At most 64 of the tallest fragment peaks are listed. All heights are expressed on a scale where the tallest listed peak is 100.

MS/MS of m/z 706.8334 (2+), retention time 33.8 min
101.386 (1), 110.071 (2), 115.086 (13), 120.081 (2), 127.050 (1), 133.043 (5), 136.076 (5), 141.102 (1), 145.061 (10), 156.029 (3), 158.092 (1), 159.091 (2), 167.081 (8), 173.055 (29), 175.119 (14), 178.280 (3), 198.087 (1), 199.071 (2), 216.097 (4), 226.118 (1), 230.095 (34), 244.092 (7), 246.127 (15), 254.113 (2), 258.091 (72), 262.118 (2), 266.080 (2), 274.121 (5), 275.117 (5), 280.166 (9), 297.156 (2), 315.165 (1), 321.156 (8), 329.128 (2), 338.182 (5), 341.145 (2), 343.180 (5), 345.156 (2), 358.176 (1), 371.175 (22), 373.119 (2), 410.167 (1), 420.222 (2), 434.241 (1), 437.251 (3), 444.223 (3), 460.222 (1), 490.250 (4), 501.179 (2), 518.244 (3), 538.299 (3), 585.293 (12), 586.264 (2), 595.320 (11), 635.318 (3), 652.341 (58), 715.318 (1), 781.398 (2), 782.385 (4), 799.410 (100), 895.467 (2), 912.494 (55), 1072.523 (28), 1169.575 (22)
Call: DGAPC[+57.0215]IFGGTVYR
Conf.: high
Modifications: carbamidomethylation on C5 | Monoisotopic mass: 1411.6554 Da | Bond coverage: 11 of 12 | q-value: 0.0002 | Protein match: CCN family member 2 (CCN2, P29279) | Position in protein: 99-111 | Organism: Homo sapiens | Neutral mass: 1411.652 Da | Order not fixed by the main ion series: D1-G2
What each peak is: [(799.410, "y7"), (258.091, "internal PC[+57.0215]"), (652.341, "y6"), (912.494, "y8"), (230.095, "internal PC[+57.0215]-CO"), (173.055, "b2"), (1072.523, "y9"), (371.175, "internal PC[+57.0215]I"), (1169.575, "y10"), (246.127, "internal C[+57.0215]I-CO"), (175.119, "y1"), (585.293, "y10++"), (595.320, "y5"), (145.061, "a2"), (321.156, "y2-NH3"), (244.092, "b3"), (133.043, "imm. C(cam)"), (274.121, "internal C[+57.0215]I"), (136.076, "imm. Y"), (338.182, "y2"), (216.097, "a3"), (782.385, "y7-NH3"), (437.251, "y3"), (538.299, "y4"), (518.244, "internal PC[+57.0215]IF"), (635.318, "y6-NH3"), (120.081, "imm. F"), (329.128, "internal APC[+57.0215]"), (501.179, "b5"), (420.222, "y3-NH3"), (895.467, "y8-NH3"), (341.145, "b4"), (262.118, "internal FGG"), (781.398, "y7-H2O"), (158.092, "y1-NH3"), (226.118, "internal GAP"), (315.165, "internal GGTV")]

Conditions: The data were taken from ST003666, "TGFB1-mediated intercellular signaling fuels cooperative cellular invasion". Species: Homo sapiens. Conditions of this sample: material: conditioned medium; strain: follower subpopulation. The proteins were cleaved with trypsin. Mass spectrometer: Thermo Orbitrap Fusion Lumos Tribrid. Fragmentation method: HCD.